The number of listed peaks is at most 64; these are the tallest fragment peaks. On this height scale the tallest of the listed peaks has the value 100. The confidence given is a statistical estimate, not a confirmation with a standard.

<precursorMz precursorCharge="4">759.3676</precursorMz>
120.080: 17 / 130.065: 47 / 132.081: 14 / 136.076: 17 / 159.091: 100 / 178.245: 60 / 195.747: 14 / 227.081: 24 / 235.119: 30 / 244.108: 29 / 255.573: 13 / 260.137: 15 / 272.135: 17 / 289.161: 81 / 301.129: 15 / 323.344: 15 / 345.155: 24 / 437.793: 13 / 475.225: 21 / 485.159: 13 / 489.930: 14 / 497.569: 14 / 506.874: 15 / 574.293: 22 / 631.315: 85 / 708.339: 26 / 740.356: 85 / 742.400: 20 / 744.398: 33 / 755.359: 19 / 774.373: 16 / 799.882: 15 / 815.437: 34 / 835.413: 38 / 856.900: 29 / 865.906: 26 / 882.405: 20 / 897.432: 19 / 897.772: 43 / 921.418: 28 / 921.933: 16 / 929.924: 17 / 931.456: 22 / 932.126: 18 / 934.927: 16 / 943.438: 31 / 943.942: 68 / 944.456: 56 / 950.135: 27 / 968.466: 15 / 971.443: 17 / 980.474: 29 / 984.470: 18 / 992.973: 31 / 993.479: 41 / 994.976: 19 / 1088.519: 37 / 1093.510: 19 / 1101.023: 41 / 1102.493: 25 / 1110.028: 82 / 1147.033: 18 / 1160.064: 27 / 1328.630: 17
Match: WGTWSVVPHVGVSFANLTNEAIGVADNR, carrying a calcium ion in place of two protons (+37.947 Da) at an undetermined site (prob. 40%)
Measured neutral mass: 3033.441 Da
Peak assignments:
imm. F 120.080
imm. W 159.091
int PH 235.119
b2 244.108
y2-NH3 272.135
y2 289.161
b3 345.155
y4 475.225
y5 574.293
y6 631.315
y21³⁺ 740.356
y7 744.398
y8 815.437
y24³⁺ 835.413
y25³⁺ 897.432
y25³⁺ M+1 897.772
y18-NH3²⁺ 934.927
y18²⁺ 943.438
y18²⁺ M+1 943.942
y27³⁺ 950.135
y19²⁺ 992.973
y19²⁺ M+1 993.479
y21-H2O²⁺ 1101.023
y21²⁺ 1110.028

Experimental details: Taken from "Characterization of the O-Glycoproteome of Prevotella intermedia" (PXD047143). Taxon: Prevotella intermedia ATCC 25611 = DSM 20706. Recorded for this sample: strain: ATCC 25611. Peptides were generated by digestion with trypsin. The measurements were made on Orbitrap Fusion Lumos.